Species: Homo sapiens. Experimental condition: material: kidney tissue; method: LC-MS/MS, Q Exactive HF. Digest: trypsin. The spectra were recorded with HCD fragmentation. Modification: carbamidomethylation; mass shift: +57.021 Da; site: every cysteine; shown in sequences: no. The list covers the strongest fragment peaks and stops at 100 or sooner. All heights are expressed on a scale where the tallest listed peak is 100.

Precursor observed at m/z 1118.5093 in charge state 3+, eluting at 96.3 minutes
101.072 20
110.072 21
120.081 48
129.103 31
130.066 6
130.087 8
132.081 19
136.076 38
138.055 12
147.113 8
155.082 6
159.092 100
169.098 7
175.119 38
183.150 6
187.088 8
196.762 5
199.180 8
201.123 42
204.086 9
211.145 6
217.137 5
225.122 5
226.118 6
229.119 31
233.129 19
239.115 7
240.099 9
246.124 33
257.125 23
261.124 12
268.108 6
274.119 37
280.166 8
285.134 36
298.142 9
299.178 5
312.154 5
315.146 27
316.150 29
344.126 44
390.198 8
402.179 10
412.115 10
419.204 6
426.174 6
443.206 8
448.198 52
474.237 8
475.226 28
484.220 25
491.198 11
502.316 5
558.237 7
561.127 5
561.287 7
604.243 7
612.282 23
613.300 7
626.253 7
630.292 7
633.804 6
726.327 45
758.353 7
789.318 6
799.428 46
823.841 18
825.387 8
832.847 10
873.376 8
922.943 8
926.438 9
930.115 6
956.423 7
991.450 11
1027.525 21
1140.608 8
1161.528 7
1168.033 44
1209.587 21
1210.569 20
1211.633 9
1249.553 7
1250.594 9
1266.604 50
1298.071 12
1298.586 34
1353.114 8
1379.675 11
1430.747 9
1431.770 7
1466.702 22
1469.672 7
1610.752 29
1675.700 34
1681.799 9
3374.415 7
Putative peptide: DISWQQPYPMDFYAGSSLGPWTVNHGQDR isolated at M+1
Match probability: 90%
Also possible: none
Modifications: none; Chemical formula: C151H210N40O46S; Bonds covered: 19 of 28; Source protein: 2-(3-amino-3-carboxypropyl)histidine synthase subunit 1 (DPH1, Q9BZG8); Species: Homo sapiens; Precursor neutral mass: 3352.506 Da (M+1 peak); Residues whose order the peaks leave open: D1-I2, W4-Q5, P9-F12, G15-S16, P20-W21, G26-D28
Peak assignments:
- imm. Q, 101.072
- imm. H, 110.072
- imm. F, 120.081
- imm. Y, 136.076
- int(GP), 155.082
- imm. W, 159.092
- y1, 175.119
- a2, 201.123
- int(QP), 226.118
- b2, 229.119
- int(PY-CO), 233.129
- int(SW-CO), 246.124
- int(QQ), 257.125
- int(PY), 261.124
- int(SW), 274.119
- b3-H2O, 298.142
- int(WQ), 315.146
- b3, 316.150
- int(PMD), 344.126
- int(SWQ), 402.179
- int(WQQ), 443.206
- y4, 475.226
- b4-H2O, 484.220
- int(PMDF), 491.198
- int(PYPMD), 604.243
- y5, 612.282
- b5, 630.292
- y11²⁺, 633.804
- y6, 726.327
- b6, 758.353
- y7, 825.387
- y17²⁺, 922.943
- y8, 926.438
- y21²⁺, 1168.033
- y10, 1209.587
- y22²⁺, 1249.553
- y11, 1266.604
- y23²⁺, 1298.071
- y24-H2O²⁺, 1353.114
- y12, 1379.675
- y13, 1466.702
- y15, 1610.752
- y16, 1681.799